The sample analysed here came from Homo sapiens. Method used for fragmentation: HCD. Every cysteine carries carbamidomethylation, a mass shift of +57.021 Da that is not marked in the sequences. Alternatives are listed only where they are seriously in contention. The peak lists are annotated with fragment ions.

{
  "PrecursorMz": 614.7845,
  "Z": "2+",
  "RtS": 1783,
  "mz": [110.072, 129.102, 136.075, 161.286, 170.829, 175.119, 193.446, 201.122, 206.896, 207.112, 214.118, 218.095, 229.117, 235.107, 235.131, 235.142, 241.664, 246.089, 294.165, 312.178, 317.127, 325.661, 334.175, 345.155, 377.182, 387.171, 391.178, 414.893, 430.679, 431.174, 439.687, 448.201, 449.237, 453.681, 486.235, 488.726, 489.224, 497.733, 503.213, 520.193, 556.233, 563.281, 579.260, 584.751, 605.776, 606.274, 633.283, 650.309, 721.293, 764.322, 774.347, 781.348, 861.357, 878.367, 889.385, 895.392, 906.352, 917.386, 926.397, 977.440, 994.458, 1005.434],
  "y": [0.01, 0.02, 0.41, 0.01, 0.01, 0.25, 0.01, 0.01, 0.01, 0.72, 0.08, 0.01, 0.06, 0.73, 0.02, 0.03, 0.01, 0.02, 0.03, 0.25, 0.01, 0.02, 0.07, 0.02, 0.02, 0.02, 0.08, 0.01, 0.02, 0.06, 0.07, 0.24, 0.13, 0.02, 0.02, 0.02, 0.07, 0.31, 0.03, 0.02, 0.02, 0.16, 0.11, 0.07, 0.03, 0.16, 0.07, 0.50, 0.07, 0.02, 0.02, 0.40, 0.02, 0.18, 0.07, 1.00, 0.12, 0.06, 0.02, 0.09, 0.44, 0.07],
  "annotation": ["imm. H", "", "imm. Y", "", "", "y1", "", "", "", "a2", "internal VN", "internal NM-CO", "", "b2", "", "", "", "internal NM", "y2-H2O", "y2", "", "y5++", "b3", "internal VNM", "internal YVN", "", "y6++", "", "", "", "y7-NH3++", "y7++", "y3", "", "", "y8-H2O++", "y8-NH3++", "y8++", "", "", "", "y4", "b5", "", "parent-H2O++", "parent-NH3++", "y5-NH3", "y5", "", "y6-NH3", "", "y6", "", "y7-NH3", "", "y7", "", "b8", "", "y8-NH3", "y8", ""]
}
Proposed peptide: AYVNMSNHHR
How sure: 0.99
Modified residues: none
Calculated monoisotopic mass: 1227.5567 Da
Backbone bonds with an ion: 8 of 9
Taxon: Homo sapiens
Precursor neutral mass: 1227.554 Da
Residues the ladder does not order: A1-Y2